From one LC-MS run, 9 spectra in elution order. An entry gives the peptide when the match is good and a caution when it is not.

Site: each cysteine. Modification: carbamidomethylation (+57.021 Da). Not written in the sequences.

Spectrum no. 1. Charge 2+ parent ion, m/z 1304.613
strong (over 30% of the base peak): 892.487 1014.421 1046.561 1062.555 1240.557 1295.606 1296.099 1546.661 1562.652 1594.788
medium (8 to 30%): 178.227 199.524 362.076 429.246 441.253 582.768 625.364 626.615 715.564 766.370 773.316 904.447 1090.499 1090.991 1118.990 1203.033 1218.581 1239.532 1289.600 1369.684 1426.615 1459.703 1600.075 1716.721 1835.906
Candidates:
1) GDRGENGSP[+15.9949]GAPGAP[+15.9949]GHP[+15.9949]GPP[+15.9949]GPVGPAGK (prob. 35%)
2) something else (prob. 65%)
Ion assignments: 429.246 [y5], 625.364 [y7], 892.487 [y10], 1062.555 [y12], 1369.684 [y15], 1594.788 [y18], 1835.906 [y21], 1218.581 [y27^2], 773.316 [b8], 1014.421 [b11], 1239.532 [b14], 1546.661 [b17], 1716.721 [b19], 1090.499 [b24^2], 1118.990 [b25^2], 1203.033 [b27^2], 1295.606 [precursor-H2O^2], 1296.099 [precursor-NH3^2], 1090.991 [b24^2 M+1]

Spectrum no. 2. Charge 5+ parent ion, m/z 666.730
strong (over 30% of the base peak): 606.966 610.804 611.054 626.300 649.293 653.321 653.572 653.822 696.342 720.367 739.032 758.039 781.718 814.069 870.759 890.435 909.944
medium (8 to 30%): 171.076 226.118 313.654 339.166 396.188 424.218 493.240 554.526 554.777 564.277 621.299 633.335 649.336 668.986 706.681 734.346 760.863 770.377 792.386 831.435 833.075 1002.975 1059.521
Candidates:
1) VGPP[+15.9949]GPAGAP[+15.9949]GPAGPLGEP[+15.9949]GKEGPP[+15.9949]GLRGDP[+15.9949]GSHGR (prob. 30%)
2) something else (prob. 70%)
Ion assignments: 626.300 [y6], 313.654 [y6^2], 696.342 [y14^2], 760.863 [y15^2], 909.944 [y18^2], 606.966 [y18^3], 1002.975 [y20^2], 668.986 [y20^3], 1059.521 [y21^2], 706.681 [y21^3], 739.032 [y22^3], 758.039 [y23^3], 781.718 [y24^3], 814.069 [y25^3], 833.075 [y26^3], 870.759 [y27^3], 424.218 [b5], 720.367 [b9], 890.435 [b11], 171.076 [int P[+15.9949]G], 226.118 [int GPA], 339.166 [int P[+15.9949]GPA], 396.188 [int P[+15.9949]GPAG], 493.240 [int PP[+15.9949]GPAG]

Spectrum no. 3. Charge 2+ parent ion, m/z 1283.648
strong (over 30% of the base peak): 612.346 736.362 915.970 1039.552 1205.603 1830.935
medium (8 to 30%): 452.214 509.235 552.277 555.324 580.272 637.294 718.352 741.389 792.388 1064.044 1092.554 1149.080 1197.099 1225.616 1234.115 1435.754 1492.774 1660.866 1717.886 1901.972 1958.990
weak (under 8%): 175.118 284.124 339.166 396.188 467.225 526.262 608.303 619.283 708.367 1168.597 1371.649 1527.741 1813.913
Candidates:
1) VGP[+15.9949]P[+15.9949]GPAGAP[+15.9949]GPAGPLGEP[+15.9949]GKEGPP[+15.9949]GLR (prob. 70%)
2) something else (prob. 30%)
Ion assignments: 175.118 [y1], 555.324 [y5], 612.346 [y6], 741.389 [y7], 1039.552 [y10], 1168.597 [y11], 1225.616 [y12], 1435.754 [y14], 1492.774 [y15], 1660.866 [y17], 1717.886 [y18], 1830.935 [y19], 915.970 [y19^2], 1901.972 [y20], 1958.990 [y21], 1064.044 [y23^2], 1092.554 [y24^2], 1149.080 [y25^2], 1205.603 [y26^2], 1234.115 [y27^2], 608.303 [b7], 736.362 [b9], 1527.741 [b18], 1813.913 [y19-NH3], 1197.099 [y26-NH3^2], 718.352 [b9-H2O], 708.367 [a9], 284.124 [int GP[+15.9949]P[+15.9949]], 339.166 [int P[+15.9949]GPA], 396.188 [int P[+15.9949]GPAG], 452.214 [int P[+15.9949]P[+15.9949]GPA], 467.225 [int P[+15.9949]GPAGA], 509.235 [int P[+15.9949]P[+15.9949]GPAG]

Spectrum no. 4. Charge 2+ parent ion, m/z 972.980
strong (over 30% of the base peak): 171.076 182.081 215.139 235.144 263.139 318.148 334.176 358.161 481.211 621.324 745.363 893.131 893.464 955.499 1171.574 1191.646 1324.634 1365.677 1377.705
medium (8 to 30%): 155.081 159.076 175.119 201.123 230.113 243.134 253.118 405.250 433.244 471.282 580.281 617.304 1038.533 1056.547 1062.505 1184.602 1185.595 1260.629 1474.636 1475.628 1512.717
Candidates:
1) YVAVM[+15.9949]PPHIGDQPLTGAY (prob. 90%)
Ion assignments: 182.081 [y1], 253.118 [y2], 621.324 [y6], 1171.574 [y11], 1365.677 [y13], 1512.717 [y14], 263.139 [b2], 334.176 [b3], 433.244 [b4], 580.281 [b5], 1324.634 [b12], 1260.629 [b12-CH4SO], 235.144 [a2], 405.250 [a4], 159.076 [int TG], 215.139 [int LT], 230.113 [int TGA], 318.148 [int AVM[+15.9949]], 617.304 [int PPHIGD]

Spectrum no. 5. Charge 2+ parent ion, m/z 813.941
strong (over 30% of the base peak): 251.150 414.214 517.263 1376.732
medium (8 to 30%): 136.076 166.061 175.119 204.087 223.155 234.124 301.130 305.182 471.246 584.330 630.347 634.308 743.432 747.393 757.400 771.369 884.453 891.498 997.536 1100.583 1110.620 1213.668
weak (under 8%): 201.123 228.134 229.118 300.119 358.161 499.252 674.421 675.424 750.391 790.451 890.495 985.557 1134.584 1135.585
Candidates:
1) IHYIDELLIPDSAK (prob. 99%)
Ion assignments: 305.182 [y3], 517.263 [y5], 630.347 [y6], 743.432 [y7], 985.557 [y9], 1100.583 [y10], 1213.668 [y11], 1376.732 [y12], 757.400 [y13^2], 251.150 [b2], 414.214 [b3], 771.369 [b6], 884.453 [b7], 997.536 [b8], 1110.620 [b9], 201.123 [y2-NH3], 499.252 [y5-H2O], 223.155 [a2], 229.118 [int ID], 300.119 [int PDS], 301.130 [int HY], 358.161 [int IDE], 471.246 [int IDEL], 136.076 [immonium Y]

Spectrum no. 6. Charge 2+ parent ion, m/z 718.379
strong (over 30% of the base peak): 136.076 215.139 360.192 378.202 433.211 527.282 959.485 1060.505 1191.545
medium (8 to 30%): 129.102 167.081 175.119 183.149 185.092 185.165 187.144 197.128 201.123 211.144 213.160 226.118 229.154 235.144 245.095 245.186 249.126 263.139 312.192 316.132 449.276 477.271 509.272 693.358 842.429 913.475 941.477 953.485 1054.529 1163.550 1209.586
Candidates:
1) ITYVPITGGTPSMV (prob. 90%)
Ion assignments: 249.126 [y2], 433.211 [y4], 959.485 [y10], 215.139 [b2], 378.202 [b3], 477.271 [b4], 941.477 [y10-H2O], 197.128 [b2-H2O], 360.192 [b3-H2O], 187.144 [a2], 449.276 [a4], 167.081 [int PS-H2O], 183.149 [int PI-CO], 185.092 [int PS], 211.144 [int PI], 235.144 [int YV-CO], 263.139 [int YV], 312.192 [int PIT], 316.132 [int PSM], 527.282 [int PITGGT], 136.076 [immonium Y]

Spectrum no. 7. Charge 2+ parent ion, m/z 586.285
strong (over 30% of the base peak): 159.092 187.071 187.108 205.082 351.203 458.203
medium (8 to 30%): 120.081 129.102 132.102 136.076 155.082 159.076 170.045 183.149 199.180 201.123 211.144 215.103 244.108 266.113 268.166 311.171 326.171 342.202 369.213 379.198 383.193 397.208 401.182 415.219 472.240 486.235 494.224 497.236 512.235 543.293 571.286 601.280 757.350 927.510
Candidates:
1) DVWGIEGPIDA (prob. 99%)
Ion assignments: 205.082 [y2], 415.219 [y4], 472.240 [y5], 601.280 [y6], 215.103 [b2], 401.182 [b3], 458.203 [b4], 571.286 [b5], 757.350 [b7], 187.071 [y2-H2O], 397.208 [y4-H2O], 187.108 [a2], 543.293 [a5], 155.082 [int GP], 183.149 [int PI-CO], 211.144 [int PI], 244.108 [int WG], 268.166 [int GPI], 326.171 [int PID], 383.193 [int GPID], 486.235 [int WGIE], 159.092 [immonium W]

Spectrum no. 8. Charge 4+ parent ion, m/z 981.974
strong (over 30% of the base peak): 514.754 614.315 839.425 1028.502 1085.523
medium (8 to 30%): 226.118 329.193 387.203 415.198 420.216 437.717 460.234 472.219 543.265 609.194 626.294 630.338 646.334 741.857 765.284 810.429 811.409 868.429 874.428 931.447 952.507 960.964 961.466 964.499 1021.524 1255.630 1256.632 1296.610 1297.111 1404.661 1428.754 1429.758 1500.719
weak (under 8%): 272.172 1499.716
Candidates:
1) GRTGDAGPVGPP[+15.9949]GP[+15.9949]PGPP[+15.9949]GPPGPPSAGFDFSFLPQPP[+15.9949]QEK (prob. 5%)
2) GRTGDAGPVGPPGP[+15.9949]P[+15.9949]GPP[+15.9949]GPPGPPSAGFDFSFLPQPP[+15.9949]QEK (prob. 5%)
3) GRTGDAGPVGP[+15.9949]P[+15.9949]GPPGPP[+15.9949]GPPGPPSAGFDFSFLPQPP[+15.9949]QEK (prob. 5%)
4) GRTGDAGPVGP[+15.9949]PGPP[+15.9949]GPP[+15.9949]GPPGPPSAGFDFSFLPQPP[+15.9949]QEK (prob. 5%)
5) something else (prob. 80%)
Ion assignments, taking the likeliest candidate: 614.315 [y5], 839.425 [y7], 420.216 [y7^2], 952.507 [y8], 811.409 [b9], 868.429 [b10], 1499.716 [b17], 960.964 [b22^2], 1296.610 [b29^2], 741.857 [b17-NH3^2], 1404.661 [b31-H2O^2], 226.118 [int AGP], 961.466 [b22^2 M+1], 1297.111 [b29^2 M+1], 1500.719 [b17 M+1]

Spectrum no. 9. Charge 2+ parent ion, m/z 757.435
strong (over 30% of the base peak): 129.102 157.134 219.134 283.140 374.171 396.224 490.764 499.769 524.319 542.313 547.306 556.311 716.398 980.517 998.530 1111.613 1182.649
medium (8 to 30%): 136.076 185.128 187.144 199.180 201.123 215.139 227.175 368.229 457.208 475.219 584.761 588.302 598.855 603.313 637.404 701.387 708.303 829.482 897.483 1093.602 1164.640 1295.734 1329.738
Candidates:
1) ALPGQLKPFETLLS (prob. 60%)
2) something else (prob. 40%)
Ion assignments: 219.134 [y2], 1329.738 [y12], 185.128 [b2], 1182.649 [b11], 1295.734 [b12], 201.123 [y2-H2O], 1164.640 [b11-H2O], 157.134 [a2]

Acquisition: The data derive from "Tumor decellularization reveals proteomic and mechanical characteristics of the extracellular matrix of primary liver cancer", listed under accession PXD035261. Sample species: Homo sapiens. Cleavage enzyme: trypsin. MS/MS on Orbitrap Fusion Lumos, fragmentation by HCD.